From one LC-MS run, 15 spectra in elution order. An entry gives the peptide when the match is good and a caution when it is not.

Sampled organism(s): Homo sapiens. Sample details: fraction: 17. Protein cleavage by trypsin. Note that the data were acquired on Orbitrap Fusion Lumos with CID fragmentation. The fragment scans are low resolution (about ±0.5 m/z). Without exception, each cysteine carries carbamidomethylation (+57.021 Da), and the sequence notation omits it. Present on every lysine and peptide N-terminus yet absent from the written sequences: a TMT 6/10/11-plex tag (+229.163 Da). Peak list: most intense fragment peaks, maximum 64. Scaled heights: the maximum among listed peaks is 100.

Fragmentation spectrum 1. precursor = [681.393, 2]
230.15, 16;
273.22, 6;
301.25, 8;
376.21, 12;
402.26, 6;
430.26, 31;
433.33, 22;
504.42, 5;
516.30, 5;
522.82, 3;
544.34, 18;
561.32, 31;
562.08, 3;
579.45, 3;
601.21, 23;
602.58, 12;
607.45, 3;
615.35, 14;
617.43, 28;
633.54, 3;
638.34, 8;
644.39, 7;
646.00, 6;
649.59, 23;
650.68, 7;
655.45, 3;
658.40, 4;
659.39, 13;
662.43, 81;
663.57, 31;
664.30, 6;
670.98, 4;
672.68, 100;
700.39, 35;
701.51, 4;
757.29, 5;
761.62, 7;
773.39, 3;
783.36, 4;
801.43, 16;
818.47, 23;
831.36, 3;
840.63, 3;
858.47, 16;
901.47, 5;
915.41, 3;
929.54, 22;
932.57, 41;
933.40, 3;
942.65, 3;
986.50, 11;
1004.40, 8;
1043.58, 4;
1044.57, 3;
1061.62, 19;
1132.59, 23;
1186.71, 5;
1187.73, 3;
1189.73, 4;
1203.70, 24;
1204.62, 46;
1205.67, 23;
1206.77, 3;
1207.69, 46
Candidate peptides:
#1 AENGVTGAGK: very strong, 99%
PTMs: only the fixed ones | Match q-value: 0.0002 | From protein: tRNA-splicing endonuclease subunit Sen54 (TSEN54, Q7Z6J9) | Observed mass: 1360.771 Da
Peak assignments:
- 273.22: a(1)+
- 301.25: b(1)+
- 376.21: y(1)+
- 402.26: a(2)+
- 430.26: b(2)+
- 433.33: y(2)+
- 504.42: y(3)+
- 516.30: a(3)+
- 544.34: b(3)+
- 561.32: y(4)+
- 601.21: b(4)+
- 644.39: y(5)-H2O+
- 662.43: y(5)+
- 663.57: y(5)+ M+1
- 672.68: p-H2O++
- 700.39: b(5)+
- 701.51: b(5)+ M+1
- 761.62: y(6)+
- 783.36: b(6)-H2O+
- 801.43: b(6)+
- 818.47: y(7)+
- 858.47: b(7)+
- 901.47: a(8)+
- 929.54: b(8)+
- 932.57: y(8)+
- 933.40: y(8)+ M+1
- 986.50: b(9)+
- 1043.58: y(9)-H2O+
- 1061.62: y(9)+

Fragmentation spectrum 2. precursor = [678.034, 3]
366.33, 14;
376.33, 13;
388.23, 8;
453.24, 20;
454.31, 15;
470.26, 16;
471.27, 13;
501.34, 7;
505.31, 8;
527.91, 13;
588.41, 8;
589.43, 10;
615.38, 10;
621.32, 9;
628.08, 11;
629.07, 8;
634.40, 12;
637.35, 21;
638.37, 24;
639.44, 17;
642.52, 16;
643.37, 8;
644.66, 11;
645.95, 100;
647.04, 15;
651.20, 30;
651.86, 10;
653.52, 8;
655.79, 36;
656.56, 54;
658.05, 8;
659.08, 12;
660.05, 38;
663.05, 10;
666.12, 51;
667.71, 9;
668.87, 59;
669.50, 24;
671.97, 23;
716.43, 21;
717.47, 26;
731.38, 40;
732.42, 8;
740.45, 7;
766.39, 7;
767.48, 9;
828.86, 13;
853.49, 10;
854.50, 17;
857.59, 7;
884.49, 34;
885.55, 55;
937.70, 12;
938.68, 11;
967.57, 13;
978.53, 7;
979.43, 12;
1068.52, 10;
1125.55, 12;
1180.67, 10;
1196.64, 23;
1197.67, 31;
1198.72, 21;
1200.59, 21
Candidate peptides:
#1 RIQQAVESCPEEK: very strong, 98%
PTMs: only the fixed ones | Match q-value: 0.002 | From protein: Rho guanine nucleotide exchange factor 28 (ARHGEF28, Q8N1W1) | Observed mass: 2031.080 Da
Peak assignments:
- 366.33: y(4)++
- 376.33: y(1)+
- 505.31: y(2)+
- 527.91: b(7)++
- 634.40: y(3)+
- 642.52: b(9)-H2O++
- 651.20: b(9)++
- 731.38: y(4)+
- 732.42: y(4)+ M+1
- 767.48: y(11)++
- 828.86: b(12)++
- 978.53: y(6)+

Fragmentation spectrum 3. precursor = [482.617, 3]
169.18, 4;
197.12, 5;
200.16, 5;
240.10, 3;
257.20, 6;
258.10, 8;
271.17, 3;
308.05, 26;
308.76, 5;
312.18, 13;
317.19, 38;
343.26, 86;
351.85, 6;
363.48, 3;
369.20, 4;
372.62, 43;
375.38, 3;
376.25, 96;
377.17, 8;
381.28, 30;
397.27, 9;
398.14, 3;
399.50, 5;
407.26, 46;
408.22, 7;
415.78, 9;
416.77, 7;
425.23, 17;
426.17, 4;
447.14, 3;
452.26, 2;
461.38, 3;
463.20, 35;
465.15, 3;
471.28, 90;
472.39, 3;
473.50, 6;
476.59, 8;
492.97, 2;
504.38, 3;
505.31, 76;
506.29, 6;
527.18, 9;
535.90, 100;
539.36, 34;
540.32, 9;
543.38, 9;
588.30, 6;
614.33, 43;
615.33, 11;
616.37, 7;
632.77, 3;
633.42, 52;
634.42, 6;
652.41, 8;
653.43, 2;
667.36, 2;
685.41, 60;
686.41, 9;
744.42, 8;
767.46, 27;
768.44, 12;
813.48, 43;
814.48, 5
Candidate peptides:
#1 ALEAAQQEK: very strong, 99%
PTMs: only the fixed ones | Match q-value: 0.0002 | From protein: TBC1 domain family member 2A (TBC1D2, Q9BYX2) | Observed mass: 1444.829 Da
Peak assignments:
- 317.19: y(3)++
- 343.26: b(5)++
- 376.25: y(1)+
- 377.17: y(1)+ M+1
- 381.28: y(4)++
- 397.27: b(2)-NH3+
- 398.14: b(2)-NH3+ M+1
- 407.26: b(6)++
- 452.26: y(6)++
- 471.28: b(7)++
- 476.59: p-H2O+++
- 505.31: y(2)+
- 506.29: y(2)+ M+1
- 535.90: b(8)++
- 543.38: b(3)+
- 614.33: b(4)+
- 633.42: y(3)+
- 634.42: y(3)+ M+1
- 667.36: b(5)-H2O+
- 685.41: b(5)+
- 686.41: b(5)+ M+1
- 744.42: y(4)-NH3+
- 813.48: b(6)+

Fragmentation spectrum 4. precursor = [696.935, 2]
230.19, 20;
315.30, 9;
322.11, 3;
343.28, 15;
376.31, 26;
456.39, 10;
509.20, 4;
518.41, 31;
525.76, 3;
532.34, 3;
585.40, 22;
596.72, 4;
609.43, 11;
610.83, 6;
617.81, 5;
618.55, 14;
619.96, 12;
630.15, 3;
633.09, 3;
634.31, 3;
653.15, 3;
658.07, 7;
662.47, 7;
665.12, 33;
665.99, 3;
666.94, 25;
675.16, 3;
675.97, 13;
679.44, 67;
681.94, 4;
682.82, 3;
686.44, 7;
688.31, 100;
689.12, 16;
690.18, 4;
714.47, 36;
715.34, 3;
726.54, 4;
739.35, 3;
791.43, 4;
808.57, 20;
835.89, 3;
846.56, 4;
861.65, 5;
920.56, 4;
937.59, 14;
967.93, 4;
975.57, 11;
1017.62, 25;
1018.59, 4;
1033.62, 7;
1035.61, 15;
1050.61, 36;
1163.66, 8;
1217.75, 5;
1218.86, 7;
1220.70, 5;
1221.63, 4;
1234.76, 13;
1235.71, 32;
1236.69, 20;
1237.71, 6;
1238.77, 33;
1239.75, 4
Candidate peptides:
#1 ILEEFRK: very strong, 99%
PTMs: only the fixed ones | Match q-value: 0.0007 | From protein: N-alpha-acetyltransferase 15, NatA auxiliary subunit (NAA15, Q9BXJ9) | Observed mass: 1391.855 Da
Peak assignments:
- 315.30: a(1)+
- 343.28: b(1)+
- 376.31: y(1)+
- 456.39: b(2)+
- 532.34: y(2)+
- 585.40: b(3)+
- 662.47: y(3)-NH3+
- 679.44: y(3)+
- 686.44: a(4)+
- 688.31: p-H2O++
- 714.47: b(4)+
- 715.34: b(4)+ M+1
- 791.43: y(4)-NH3+
- 808.57: y(4)+
- 861.65: b(5)+
- 920.56: y(5)-NH3+
- 937.59: y(5)+
- 1017.62: b(6)+
- 1018.59: b(6)+ M+1
- 1033.62: y(6)-NH3+
- 1050.61: y(6)+

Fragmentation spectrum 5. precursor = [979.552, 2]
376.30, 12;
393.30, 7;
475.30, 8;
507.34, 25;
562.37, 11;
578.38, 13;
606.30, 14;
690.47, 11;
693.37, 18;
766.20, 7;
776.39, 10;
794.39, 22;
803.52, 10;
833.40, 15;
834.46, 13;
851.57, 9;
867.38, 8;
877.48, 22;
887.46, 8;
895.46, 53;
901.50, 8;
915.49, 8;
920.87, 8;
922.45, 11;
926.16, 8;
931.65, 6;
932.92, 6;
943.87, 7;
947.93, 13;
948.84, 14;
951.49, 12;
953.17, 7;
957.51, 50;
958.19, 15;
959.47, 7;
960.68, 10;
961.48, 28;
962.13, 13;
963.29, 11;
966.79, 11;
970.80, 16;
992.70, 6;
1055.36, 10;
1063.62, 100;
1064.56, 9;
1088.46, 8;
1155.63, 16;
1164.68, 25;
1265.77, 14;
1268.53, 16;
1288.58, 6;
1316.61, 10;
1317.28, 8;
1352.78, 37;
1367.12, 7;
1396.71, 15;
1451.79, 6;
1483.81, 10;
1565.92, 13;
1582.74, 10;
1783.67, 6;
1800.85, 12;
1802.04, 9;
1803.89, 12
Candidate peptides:
#1 YNVSTTPYLQSVK: very strong, 99%
PTMs: only the fixed ones | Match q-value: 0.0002 | From protein: Cytoskeleton-associated protein 2 (CKAP2, Q8WWK9) | Observed mass: 1957.089 Da
Peak assignments:
- 376.30: y(1)+
- 393.30: b(1)+
- 475.30: y(2)+
- 507.34: b(2)+
- 562.37: y(3)+
- 578.38: a(3)+
- 606.30: b(3)+
- 690.47: y(4)+
- 693.37: b(4)+
- 776.39: b(5)-H2O+
- 794.39: b(5)+
- 803.52: y(5)+
- 877.48: b(6)-H2O+
- 895.46: b(6)+
- 970.80: p-H2O++
- 992.70: b(7)+
- 1063.62: y(7)+
- 1064.56: y(7)+ M+1
- 1155.63: b(8)+
- 1164.68: y(8)+
- 1265.77: y(9)+
- 1268.53: b(9)+
- 1352.78: y(10)+
- 1396.71: b(10)+
- 1451.79: y(11)+
- 1483.81: b(11)+
- 1565.92: y(12)+
- 1582.74: b(12)+

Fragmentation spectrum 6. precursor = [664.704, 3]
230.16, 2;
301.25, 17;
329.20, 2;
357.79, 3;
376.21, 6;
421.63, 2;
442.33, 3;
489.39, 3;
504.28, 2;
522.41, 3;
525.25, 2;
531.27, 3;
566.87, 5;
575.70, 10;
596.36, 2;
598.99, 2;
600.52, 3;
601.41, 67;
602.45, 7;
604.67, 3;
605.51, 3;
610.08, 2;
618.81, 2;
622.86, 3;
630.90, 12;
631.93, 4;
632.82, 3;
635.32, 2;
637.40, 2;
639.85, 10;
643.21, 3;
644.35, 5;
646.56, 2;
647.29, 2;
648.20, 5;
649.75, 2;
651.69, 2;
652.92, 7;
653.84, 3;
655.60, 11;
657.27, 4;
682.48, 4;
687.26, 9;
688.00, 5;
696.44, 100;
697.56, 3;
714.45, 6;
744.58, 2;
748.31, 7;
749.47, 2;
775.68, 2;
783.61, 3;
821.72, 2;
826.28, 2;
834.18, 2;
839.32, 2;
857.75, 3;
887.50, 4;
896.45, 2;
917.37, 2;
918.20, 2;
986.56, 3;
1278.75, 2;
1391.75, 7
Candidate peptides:
#1 TGQMTPFGTQIPQK: very strong, 99%
PTMs: only the fixed ones | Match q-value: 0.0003 | From protein: DNA excision repair protein ERCC-6 (ERCC6, Q03468) | Observed mass: 1991.090 Da
Peak assignments:
- 301.25: y(3)++
- 357.79: y(4)++
- 376.21: y(1)+
- 504.28: y(2)+
- 525.25: b(8)++
- 566.87: b(9)-H2O++
- 575.70: b(9)++
- 601.41: y(3)+
- 602.45: y(3)+ M+1
- 622.86: y(9)++
- 630.90: b(10)-H2O++
- 639.85: b(10)++
- 647.29: b(4)+
- 687.26: b(11)-H2O++
- 696.44: b(11)++ or y(4)-H2O+
- 714.45: y(4)+
- 748.31: b(5)+
- 749.47: b(5)+ M+1
- 1278.75: b(10)+
- 1391.75: b(11)+

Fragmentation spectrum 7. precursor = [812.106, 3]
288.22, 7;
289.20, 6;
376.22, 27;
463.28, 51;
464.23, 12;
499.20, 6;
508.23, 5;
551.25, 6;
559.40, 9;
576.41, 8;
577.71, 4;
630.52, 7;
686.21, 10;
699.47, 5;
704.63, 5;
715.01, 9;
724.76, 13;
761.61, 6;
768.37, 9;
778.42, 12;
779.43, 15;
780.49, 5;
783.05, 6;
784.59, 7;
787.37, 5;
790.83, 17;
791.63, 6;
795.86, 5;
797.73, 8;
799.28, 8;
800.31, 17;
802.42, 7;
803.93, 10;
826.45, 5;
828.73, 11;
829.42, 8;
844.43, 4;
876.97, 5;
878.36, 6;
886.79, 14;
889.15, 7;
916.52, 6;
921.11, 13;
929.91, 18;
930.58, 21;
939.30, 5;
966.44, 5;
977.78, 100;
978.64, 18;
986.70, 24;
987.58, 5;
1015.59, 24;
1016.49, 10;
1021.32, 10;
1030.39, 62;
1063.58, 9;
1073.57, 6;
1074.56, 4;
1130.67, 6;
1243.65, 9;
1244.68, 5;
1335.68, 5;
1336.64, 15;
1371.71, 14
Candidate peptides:
#1 DTLAGQTVDLQGEVDSLSK: very strong, 99%
PTMs: only the fixed ones | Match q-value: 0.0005 | From protein: Centrosome-associated protein CEP250 (CEP250, Q9BV73) | Observed mass: 2433.296 Da
Peak assignments:
- 376.22: y(1)+
- 463.28: y(2)+
- 464.23: y(2)+ M+1
- 559.40: b(3)+
- 576.41: y(3)+
- 686.21: b(11)++
- 715.01: b(12)++
- 778.42: y(5)+
- 779.43: b(13)++
- 828.73: b(14)++
- 886.79: b(15)++
- 916.52: b(7)+
- 921.11: b(16)-H2O++
- 977.78: b(17)-H2O++
- 986.70: b(17)++ or y(17)-NH3++
- 1015.59: b(8)+
- 1016.49: b(8)+ M+1
- 1030.39: b(18)++
- 1063.58: y(8)+
- 1130.67: b(9)+
- 1243.65: b(10)+
- 1244.68: b(10)+ M+1
- 1371.71: b(11)+

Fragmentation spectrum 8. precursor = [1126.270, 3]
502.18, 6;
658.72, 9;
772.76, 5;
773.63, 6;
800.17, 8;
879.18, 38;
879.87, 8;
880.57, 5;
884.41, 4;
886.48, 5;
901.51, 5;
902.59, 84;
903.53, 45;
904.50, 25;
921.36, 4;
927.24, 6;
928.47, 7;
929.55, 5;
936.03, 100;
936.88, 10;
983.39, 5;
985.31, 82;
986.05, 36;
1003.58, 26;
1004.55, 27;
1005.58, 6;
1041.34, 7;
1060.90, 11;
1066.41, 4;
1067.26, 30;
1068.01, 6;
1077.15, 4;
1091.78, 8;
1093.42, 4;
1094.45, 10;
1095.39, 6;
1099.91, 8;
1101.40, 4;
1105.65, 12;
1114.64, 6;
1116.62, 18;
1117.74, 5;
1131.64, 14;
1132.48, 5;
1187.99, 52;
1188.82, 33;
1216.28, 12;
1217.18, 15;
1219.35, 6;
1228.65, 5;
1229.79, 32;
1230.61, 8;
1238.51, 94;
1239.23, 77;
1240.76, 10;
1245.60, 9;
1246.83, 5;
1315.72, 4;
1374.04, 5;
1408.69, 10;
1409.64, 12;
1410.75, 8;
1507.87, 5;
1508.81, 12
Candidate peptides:
#1 KPEDSPSDDDVLIVYELTPTAEQK: strong, 90%
PTMs: only the fixed ones | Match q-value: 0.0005 | From protein: E3 SUMO-protein ligase RanBP2 (RANBP2, P49792) | Observed mass: 3375.788 Da
Peak assignments:
- 879.18: b(12)++
- 902.59: y(6)+
- 903.53: y(6)+ M+1
- 928.47: b(4)+
- 929.55: b(4)+ M+1
- 985.31: b(14)++
- 1003.58: y(7)+
- 1116.62: y(8)+
- 1117.74: y(8)+ M+1
- 1187.99: b(17)++
- 1216.28: y(20)-H2O++
- 1228.65: y(9)-NH3+
- 1238.51: b(18)++
- 1245.60: y(9)+
- 1408.69: y(10)+
- 1507.87: y(11)+

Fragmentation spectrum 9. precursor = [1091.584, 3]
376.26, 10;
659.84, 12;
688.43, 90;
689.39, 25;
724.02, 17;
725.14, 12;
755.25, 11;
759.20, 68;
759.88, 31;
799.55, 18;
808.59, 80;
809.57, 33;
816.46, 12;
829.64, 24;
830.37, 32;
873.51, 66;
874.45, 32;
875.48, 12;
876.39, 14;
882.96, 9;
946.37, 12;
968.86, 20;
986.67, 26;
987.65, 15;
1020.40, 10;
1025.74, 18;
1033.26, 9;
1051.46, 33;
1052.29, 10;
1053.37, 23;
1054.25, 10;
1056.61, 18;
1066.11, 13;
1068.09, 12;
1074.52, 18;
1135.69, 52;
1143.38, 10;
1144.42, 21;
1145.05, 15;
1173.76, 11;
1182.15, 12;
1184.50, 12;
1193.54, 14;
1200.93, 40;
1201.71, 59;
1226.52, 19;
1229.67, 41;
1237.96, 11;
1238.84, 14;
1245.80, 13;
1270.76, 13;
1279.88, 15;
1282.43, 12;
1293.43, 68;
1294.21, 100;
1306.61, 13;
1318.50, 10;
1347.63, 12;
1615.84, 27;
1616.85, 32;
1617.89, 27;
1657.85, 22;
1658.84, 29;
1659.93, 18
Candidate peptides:
#1 IRAEAMQEASEAVPSGMLSVLGQPQSK: strong, 90%
PTMs: only the fixed ones | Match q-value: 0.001 | From protein: Malonyl-CoA-acyl carrier protein transacylase, mitochondrial (MCAT, Q8IVS2) | Observed mass: 3271.730 Da
Peak assignments:
- 376.26: y(1)+
- 688.43: y(4)+
- 689.39: y(4)+ M+1
- 759.20: b(12)++
- 799.55: b(13)-H2O++ or y(5)-NH3+
- 808.59: b(13)++
- 816.46: y(5)+
- 829.64: y(14)++
- 873.51: y(6)+
- 874.45: y(6)+ M+1
- 986.67: y(7)+
- 987.65: y(7)+ M+1
- 1051.46: b(18)++
- 1144.42: b(20)++
- 1200.93: b(21)++
- 1201.71: a(9)+
- 1229.67: b(9)+
- 1293.43: b(23)++
- 1615.84: b(13)+
- 1616.85: b(13)+ M+1
- 1657.85: y(14)+

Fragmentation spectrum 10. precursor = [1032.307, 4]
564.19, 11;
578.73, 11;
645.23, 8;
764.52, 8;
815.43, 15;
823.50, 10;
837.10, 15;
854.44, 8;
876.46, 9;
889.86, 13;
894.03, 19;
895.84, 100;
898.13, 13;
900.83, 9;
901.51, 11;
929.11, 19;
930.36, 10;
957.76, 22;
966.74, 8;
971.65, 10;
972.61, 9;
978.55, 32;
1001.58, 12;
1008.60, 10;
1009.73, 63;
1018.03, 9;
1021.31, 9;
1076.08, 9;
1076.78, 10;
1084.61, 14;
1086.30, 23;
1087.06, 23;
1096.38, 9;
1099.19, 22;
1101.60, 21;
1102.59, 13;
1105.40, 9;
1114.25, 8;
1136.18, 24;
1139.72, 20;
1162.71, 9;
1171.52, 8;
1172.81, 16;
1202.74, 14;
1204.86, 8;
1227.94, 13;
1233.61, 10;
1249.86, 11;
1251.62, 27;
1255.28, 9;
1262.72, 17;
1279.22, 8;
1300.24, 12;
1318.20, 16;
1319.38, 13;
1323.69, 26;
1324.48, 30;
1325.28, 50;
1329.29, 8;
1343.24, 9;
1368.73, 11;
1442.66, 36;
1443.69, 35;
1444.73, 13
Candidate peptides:
#1 LSGSARPQELVGTFIQQEVGKPEDEASGSFFK: strong, 90%
PTMs: only the fixed ones | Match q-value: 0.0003 | From protein: Protein transport protein Sec16A (SEC16A, O15027) | Observed mass: 4125.199 Da
Peak assignments:
- 645.23: b(5)+
- 837.10: b(14)++
- 895.84: b(21)+++
- 901.51: y(6)+
- 929.11: y(13)++
- 957.76: b(16)++
- 978.55: y(14)++
- 1008.60: b(8)-H2O+
- 1086.30: b(18)++
- 1101.60: y(8)+
- 1102.59: y(8)+ M+1
- 1171.52: y(17)++
- 1227.94: y(18)++
- 1442.66: y(11)+
- 1443.69: y(11)+ M+1

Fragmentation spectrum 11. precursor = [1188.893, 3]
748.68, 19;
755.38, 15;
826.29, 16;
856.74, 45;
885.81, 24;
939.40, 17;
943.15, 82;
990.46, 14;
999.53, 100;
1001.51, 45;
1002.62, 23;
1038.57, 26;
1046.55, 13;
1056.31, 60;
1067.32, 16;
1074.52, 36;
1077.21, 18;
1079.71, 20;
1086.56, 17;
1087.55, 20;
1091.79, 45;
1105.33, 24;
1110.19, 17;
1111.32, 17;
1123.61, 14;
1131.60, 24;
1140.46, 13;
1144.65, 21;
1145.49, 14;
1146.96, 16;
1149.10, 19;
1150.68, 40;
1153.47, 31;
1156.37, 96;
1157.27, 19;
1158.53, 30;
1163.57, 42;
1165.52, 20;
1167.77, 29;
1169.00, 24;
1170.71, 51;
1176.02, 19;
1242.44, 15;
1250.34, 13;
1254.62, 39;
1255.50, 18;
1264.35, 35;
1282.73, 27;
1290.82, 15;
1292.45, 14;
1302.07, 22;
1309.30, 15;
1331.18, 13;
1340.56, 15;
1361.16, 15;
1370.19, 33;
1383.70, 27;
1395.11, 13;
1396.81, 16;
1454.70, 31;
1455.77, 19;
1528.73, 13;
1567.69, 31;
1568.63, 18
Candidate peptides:
#1 LFELGPDGGDHETDGDLLAETDVLAYDCAAR: very strong, 99%
PTMs: only the fixed ones | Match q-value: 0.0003 | From protein: E3 ubiquitin-protein ligase MYCBP2 (MYCBP2, O75592) | Observed mass: 3563.657 Da
Peak assignments:
- 755.38: y(6)+
- 826.29: y(7)+
- 939.40: y(8)+
- 943.15: b(16)++
- 990.46: b(17)-H2O++
- 999.53: b(17)++
- 1001.51: b(7)+
- 1002.62: b(7)+ M+1
- 1038.57: y(9)+
- 1056.31: b(18)++
- 1091.79: b(19)++
- 1153.47: y(10)+
- 1156.37: b(20)++
- 1254.62: y(11)+
- 1255.50: y(11)+ M+1
- 1264.35: b(22)++
- 1282.73: y(24)++
- 1361.16: b(24)-H2O++
- 1370.19: b(24)++
- 1383.70: y(12)+
- 1396.81: b(25)-H2O++
- 1454.70: y(13)+
- 1455.77: y(13)+ M+1
- 1567.69: y(14)+
- 1568.63: y(14)+ M+1

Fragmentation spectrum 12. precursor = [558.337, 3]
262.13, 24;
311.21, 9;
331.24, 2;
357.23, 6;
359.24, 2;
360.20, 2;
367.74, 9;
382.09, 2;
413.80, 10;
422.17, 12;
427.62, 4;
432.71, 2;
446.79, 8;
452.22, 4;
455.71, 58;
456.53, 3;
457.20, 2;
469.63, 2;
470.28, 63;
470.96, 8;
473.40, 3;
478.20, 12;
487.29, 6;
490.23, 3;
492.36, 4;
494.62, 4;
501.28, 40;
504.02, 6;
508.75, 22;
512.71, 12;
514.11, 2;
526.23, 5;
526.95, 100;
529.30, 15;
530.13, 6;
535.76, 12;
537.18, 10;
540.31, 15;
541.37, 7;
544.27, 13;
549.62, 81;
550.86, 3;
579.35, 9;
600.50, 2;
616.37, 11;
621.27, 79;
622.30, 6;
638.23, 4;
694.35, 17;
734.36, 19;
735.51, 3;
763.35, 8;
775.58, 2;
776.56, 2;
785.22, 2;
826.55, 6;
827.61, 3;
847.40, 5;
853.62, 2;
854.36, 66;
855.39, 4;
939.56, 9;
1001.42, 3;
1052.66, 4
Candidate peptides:
#1 VSSLPLLLPYWR: strong, 90%
PTMs: only the fixed ones | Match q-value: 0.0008 | From protein: Isoamyl acetate-hydrolyzing esterase 1 homolog (IAH1, Q2TAA2) | Observed mass: 1671.989 Da
Peak assignments:
- 311.21: y(4)++
- 367.74: y(5)++
- 413.80: b(6)++
- 470.28: b(7)++
- 526.95: b(8)++
- 529.30: y(8)++
- 616.37: b(4)+
- 621.27: y(4)+
- 622.30: y(4)+ M+1
- 734.36: y(5)+
- 735.51: y(5)+ M+1
- 826.55: b(6)+
- 827.61: b(6)+ M+1
- 847.40: y(6)+
- 939.56: b(7)+
- 1052.66: b(8)+

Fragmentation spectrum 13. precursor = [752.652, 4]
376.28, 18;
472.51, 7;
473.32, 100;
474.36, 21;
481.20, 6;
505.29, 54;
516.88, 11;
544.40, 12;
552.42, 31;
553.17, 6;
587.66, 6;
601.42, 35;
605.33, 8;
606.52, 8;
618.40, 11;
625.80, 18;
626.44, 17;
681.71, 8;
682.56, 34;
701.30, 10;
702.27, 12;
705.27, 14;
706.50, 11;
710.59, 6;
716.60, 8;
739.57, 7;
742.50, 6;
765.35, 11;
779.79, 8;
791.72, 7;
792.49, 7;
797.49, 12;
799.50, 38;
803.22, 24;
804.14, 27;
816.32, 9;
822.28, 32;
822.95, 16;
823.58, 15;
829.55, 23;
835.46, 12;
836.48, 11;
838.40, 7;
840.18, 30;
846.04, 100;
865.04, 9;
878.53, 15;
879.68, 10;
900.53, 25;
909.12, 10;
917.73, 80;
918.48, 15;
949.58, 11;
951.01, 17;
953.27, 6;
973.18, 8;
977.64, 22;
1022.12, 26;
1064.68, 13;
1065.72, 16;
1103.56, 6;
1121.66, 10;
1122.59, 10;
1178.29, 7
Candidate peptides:
#1 ELAAEM(+15.99)AAAFLNENLPESIFGAPK: strong, 90%
PTMs: oxidation on M6 | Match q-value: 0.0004 | From protein: Splicing factor 3B subunit 3 (SF3B3, Q15393) | Observed mass: 3006.579 Da
Peak assignments:
- 376.28: y(1)+
- 473.32: y(2)+
- 474.36: y(2)+ M+1
- 544.40: y(3)+
- 552.42: b(9)++
- 601.42: y(4)+
- 682.56: b(11)++
- 739.57: b(12)++
- 804.14: b(13)++
- 822.95: y(13)++
- 917.73: b(15)++
- 953.27: y(15)++
- 1103.56: b(9)+
- 1121.66: b(19)-H2O++

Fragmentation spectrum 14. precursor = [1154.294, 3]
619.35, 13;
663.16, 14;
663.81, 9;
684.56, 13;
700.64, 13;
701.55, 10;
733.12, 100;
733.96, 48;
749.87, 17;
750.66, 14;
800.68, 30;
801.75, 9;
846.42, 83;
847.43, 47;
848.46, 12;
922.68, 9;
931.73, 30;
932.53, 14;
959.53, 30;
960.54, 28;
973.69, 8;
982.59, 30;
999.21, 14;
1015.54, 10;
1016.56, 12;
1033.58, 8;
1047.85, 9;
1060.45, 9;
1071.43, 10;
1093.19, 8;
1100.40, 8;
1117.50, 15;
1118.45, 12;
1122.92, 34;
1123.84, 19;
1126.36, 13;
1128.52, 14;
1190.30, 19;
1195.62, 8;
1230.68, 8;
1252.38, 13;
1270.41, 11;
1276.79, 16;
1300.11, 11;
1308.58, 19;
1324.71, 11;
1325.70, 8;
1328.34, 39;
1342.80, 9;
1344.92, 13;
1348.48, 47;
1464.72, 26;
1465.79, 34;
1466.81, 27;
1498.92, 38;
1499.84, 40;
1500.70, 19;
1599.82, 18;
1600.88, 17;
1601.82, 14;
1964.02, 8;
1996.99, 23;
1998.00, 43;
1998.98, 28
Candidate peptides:
#1 LLTDTLELTLGVTPEGNPPPTLLPSQETER: strong, 90%
PTMs: only the fixed ones | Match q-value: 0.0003 | From protein: Chaperone Ric-8A (RIC8A, Q9NPQ8) | Observed mass: 3459.860 Da
Peak assignments:
- 684.56: y(12)++
- 700.64: b(11)++
- 733.12: y(13)++
- 800.68: b(13)++
- 846.42: y(7)+
- 847.43: y(7)+ M+1
- 922.68: y(17)-H2O++
- 931.73: y(17)++
- 959.53: y(8)+
- 999.21: b(17)++
- 1015.54: b(7)+
- 1047.85: b(18)++
- 1060.45: y(20)++
- 1128.52: b(8)+
- 1195.62: b(21)++
- 1270.41: y(11)+
- 1308.58: b(23)++
- 1324.71: b(10)-H2O+
- 1325.70: b(10)-H2O+ M+1
- 1342.80: b(10)+
- 1344.92: y(25)++
- 1464.72: y(13)+
- 1498.92: b(12)+
- 1499.84: b(12)+ M+1
- 1599.82: b(13)+
- 1600.88: b(13)+ M+1
- 1996.99: b(17)+

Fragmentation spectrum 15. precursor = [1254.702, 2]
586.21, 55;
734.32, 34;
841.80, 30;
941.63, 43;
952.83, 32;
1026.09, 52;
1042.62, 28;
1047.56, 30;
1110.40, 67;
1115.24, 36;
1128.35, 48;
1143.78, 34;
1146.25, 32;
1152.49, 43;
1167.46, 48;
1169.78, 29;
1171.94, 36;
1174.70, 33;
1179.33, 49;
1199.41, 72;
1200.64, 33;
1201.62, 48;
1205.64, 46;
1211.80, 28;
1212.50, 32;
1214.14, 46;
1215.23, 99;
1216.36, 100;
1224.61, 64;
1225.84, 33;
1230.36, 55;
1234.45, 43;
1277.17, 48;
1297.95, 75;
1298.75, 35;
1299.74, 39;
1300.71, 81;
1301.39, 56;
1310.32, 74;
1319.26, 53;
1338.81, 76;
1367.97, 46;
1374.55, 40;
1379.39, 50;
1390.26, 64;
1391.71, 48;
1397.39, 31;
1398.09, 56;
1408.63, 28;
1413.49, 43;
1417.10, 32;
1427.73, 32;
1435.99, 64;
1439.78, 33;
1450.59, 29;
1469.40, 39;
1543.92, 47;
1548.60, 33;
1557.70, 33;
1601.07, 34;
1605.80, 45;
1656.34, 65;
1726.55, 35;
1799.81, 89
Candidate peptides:
#1 IQDALSTVLQYAEDVLSGK: weak, 60%
#2 IYLHGRQLSVSRHEAFPLR: very weak, 15%
The fragments do not clearly separate these candidates.
Observed mass: 2507.389 Da
Peak assignments for the leading candidate:
- 586.21: b(3)+
- 1047.56: y(8)+
- 1338.81: y(10)+